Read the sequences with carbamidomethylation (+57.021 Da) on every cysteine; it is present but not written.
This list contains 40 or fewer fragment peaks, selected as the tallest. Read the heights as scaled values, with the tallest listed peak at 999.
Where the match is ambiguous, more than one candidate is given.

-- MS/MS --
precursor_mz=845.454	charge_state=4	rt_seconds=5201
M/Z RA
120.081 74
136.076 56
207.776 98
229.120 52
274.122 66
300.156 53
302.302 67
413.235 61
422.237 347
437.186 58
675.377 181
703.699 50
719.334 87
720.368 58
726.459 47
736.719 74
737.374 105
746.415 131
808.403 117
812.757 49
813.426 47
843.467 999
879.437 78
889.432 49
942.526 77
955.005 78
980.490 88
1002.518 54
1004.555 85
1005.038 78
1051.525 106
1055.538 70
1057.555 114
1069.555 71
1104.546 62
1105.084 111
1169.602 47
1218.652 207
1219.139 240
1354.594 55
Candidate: VPLFIRPEDDDEKQ[+0.9840]LLVEAIDVPAGTATLGR (0.35); or VPLFIRPEDDDEKQLLVEAIDVPAGTATLGR selected as M+1 (0.35)
A deamidated peptide is hard to tell from a heavier isotope of the unmodified one.
Peak labels (best match):
* 120.08 = immonium F
* 229.12 = internal VE
* 300.16 = internal VEA
* 413.24 = y9-H2O 2+
* 422.24 = y9 2+
* 675.38 = y7
* 726.46 = b6
* 746.42 = y8
* 843.47 = y9
* 942.53 = y10
* 1005.04 = b17 2+
* 1057.56 = y11
* 1069.56 = b18 2+
* 1105.08 = b19 2+
* 1219.14 = b21 2+

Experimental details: Organism: Homo sapiens. The sample: material: sural nerve. Digestion of the proteins employed trypsin. Instrument used: Q Exactive HF. Fragmentation used: HCD.